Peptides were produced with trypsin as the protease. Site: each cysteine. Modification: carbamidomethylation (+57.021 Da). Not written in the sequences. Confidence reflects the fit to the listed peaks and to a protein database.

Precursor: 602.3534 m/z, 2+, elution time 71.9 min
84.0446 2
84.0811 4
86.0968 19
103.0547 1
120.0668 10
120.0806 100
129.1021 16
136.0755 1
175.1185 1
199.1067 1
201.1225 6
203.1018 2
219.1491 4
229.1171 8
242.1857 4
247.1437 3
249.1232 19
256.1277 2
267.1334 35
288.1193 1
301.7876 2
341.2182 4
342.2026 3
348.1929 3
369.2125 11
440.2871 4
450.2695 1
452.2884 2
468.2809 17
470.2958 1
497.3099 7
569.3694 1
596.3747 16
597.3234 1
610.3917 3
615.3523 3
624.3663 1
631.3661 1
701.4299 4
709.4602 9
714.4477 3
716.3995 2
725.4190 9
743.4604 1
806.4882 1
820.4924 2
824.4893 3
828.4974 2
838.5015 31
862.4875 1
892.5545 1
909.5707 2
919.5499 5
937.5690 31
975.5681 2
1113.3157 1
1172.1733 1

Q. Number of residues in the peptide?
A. Residue count: 11.

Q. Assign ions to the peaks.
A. 120.0668 [y(1)], 267.1334 [y(2)], 862.4875 [y(8)], 229.1171 [b(2)], 342.2026 [b(3)], 470.2958 [b(4)], 725.4190 [b(7)], 838.5015 [b(8)], 937.5690 [b(9)], 249.1232 [y(2)-H2O], 348.1929 [y(3)-H2O], 716.3995 [y(7)-H2O], 452.2884 [b(4)-H2O], 820.4924 [b(8)-H2O], 919.5499 [b(9)-H2O], 201.1225 [a(2)], 909.5707 [a(9)], 199.1067 [internal PT], 219.1491 [internal VF-CO], 242.1857 [internal LK], 247.1437 [internal VF], 256.1277 [internal PTG], 369.2125 [internal PTGL], 440.2871 [internal LKPT], 468.2809 [internal PTGLV], 615.3523 [internal PTGLVF], 84.0811 [imm(K-NH3)], 86.0968 [imm(L/I)], 120.0806 [imm(F)]

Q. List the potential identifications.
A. LDLKPTGLVFT 99%

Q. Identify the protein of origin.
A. CS domain-containing protein (SMACR_02474, A0A8S8ZKS4), residues 41 to 51.

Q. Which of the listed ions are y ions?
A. y1, y2 and y8.

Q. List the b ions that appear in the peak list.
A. b2, b3, b4, b7, b8 and b9.